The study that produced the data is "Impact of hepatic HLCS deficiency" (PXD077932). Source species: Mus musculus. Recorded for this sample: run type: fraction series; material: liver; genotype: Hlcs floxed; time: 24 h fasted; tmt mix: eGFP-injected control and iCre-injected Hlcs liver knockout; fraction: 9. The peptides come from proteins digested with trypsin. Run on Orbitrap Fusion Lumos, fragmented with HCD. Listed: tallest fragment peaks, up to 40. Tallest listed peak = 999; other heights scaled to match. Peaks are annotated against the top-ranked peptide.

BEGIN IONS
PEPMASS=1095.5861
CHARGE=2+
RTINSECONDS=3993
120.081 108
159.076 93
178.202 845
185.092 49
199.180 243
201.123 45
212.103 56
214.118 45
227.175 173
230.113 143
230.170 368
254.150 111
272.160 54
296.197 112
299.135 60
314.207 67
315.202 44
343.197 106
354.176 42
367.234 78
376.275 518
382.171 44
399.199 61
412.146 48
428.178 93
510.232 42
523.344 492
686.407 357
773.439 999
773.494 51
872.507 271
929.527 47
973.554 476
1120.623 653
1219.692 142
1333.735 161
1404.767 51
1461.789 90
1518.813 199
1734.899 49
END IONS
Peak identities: 120.08 immonium F, 159.08 int(SA), 199.18 a2, 201.12 int(IS), 212.10 int(SAA-18), 214.12 int(NV), 227.18 b2, 230.11 int(SAA), 230.17 whole tag, 254.15 int(ISA-18), 272.16 int(ISA), 296.20 b3-18, 314.21 b3, 343.20 int(ISAA), 367.23 b4-18, 376.28 y1, 523.34 y2, 686.41 y3, 773.44 y4, 872.51 y5, 973.55 y6, 1120.62 y7, 1219.69 y8, 1333.74 y9, 1404.77 y10, 1461.79 y11, 1518.81 y12, 1734.90 y14
Potential peptides:
1. IISAASEGGANVFTVSYFK[+229.1629] (confidence 0.99)
Molecular formula: C98[13C]4H157N22[15N]O30; Matched intensity: 81%; Backbone bonds with an ion: 15 of 18; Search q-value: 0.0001; Protein: Aspartate--tRNA ligase, cytoplasmic (Dars1, Q922B2); Protein positions: 223-241; Species: Mus musculus; Measured neutral mass: 2189.158 Da; Order not shown by the fragments: S6-E7